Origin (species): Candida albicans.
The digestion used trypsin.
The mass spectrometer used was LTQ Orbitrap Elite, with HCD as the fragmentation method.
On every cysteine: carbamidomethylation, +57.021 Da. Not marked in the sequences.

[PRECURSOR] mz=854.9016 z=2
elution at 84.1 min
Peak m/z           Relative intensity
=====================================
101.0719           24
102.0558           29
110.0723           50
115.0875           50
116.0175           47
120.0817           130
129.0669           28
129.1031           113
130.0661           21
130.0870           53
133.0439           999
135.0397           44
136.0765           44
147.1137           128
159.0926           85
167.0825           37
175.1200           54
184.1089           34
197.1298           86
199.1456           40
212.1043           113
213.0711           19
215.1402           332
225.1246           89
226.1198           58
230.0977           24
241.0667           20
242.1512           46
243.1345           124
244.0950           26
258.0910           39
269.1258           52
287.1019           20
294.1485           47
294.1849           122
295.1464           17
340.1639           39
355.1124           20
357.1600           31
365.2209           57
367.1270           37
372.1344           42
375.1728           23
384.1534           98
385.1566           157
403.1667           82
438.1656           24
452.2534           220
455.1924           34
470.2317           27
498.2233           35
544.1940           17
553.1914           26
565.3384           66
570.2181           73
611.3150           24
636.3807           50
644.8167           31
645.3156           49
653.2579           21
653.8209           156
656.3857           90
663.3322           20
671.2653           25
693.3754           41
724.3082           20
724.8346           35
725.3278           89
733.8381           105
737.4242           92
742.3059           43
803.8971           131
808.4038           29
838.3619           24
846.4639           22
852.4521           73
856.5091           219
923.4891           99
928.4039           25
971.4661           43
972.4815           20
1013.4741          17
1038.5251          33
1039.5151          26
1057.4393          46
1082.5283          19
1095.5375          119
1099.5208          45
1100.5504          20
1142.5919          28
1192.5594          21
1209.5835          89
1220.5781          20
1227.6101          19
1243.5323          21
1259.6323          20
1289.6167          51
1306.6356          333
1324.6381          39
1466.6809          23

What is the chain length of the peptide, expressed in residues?
It contains 16 residues.

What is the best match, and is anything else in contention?
EICPNGDADTAISAFK
Chance of being right: 0.99

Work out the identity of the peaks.
| m/z | ion |
|---|---|
| 147.1137 | y1 |
| 294.1849 | y2 |
| 365.2209 | y3 |
| 452.2534 | y4 |
| 565.3384 | y5 |
| 636.3807 | y6 |
| 737.4242 | y7 |
| 852.4521 | y8 |
| 923.4891 | y9 |
| 1038.5251 | y10 |
| 1095.5375 | y11 |
| 1209.5835 | y12 |
| 1306.6356 | y13 |
| 653.8209 | y13²⁺ |
| 1466.6809 | y14 |
| 733.8381 | y14²⁺ |
| 243.1345 | b2 |
| 403.1667 | b3 |
| 129.1031 | y1-H2O |
| 130.0870 | y1-NH3 |
| 1192.5594 | y12-NH3 |
| 1289.6167 | y13-NH3 |
| 644.8167 | y13-H2O²⁺ |
| 724.8346 | y14-H2O²⁺ |
| 725.3278 | y14-NH3²⁺ |
| 225.1246 | b2-H2O |
| 385.1566 | b3-H2O |
| 102.0558 | a1 |
| 215.1402 | a2 |
| 375.1728 | a3 |
| 184.1089 | int(PN-CO) |
| 212.1043 | int(PN) |
| 230.0977 | int(CP-CO) |
| 244.0950 | int(GDA) |
| 258.0910 | int(CP) |
| 269.1258 | int(PNG) |
| 287.1019 | int(NGD) |
| 372.1344 | int(CPN) |
| 384.1534 | int(PNGD) |
| 455.1924 | int(PNGDA) |
| 570.2181 | int(PNGDAD) |
| 120.0817 | imm. F |
| 133.0439 | imm. C(cam) |

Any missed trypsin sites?
There are none.

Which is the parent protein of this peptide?
Covalently-linked cell wall protein 14 (SSR1, Q5AFN8), residues 64 to 79.

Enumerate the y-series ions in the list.
y1, y2, y3, y4, y5, y6, y7, y8, y9, y10, y11, y12, y13 and y14.

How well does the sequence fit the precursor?
From the calculated m/z, 854.8960, an error of +6.6 ppm follows.